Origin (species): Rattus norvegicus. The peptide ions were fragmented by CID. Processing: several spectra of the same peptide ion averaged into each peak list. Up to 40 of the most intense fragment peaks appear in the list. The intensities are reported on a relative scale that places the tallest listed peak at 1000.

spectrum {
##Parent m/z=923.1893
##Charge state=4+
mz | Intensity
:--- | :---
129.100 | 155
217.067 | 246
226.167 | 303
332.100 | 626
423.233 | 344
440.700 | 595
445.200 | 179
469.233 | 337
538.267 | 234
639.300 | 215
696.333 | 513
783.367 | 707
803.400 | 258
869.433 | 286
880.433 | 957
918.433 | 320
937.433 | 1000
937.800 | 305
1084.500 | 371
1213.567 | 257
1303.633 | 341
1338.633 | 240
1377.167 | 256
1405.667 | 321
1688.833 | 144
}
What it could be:
- SEDLSTGVPKPPAASILHSHSYSDEFGPSGTDFTR (strong, 90%)
Elemental formula: C161H241N43O57; Protein: Ras/Rap GTPase-activating protein SynGAP (Syngap1, Q9QUH6); Protein's organism: Rattus norvegicus; Order not shown by the fragments: S1-D3, S5-K10, P11-D24, F33-R35
Peaks accounted for: {"937.433": "y(9)+", "880.433": "y(8)+", "783.367": "y(7)+", "332.100": "b(3)+", "440.700": "y(8)++", "696.333": "y(6)+", "1084.500": "y(10)+", "423.233": "y(3)+", "1303.633": "b(25)++", "469.233": "y(9)++", "1405.667": "b(27)++", "918.433": "b(26)+++", "869.433": "b(25)+++", "1213.567": "y(11)+", "1377.167": "b(26)++", "1338.633": "y(25)++", "538.267": "y(4)+", "639.300": "y(5)+", "445.200": "b(4)+"}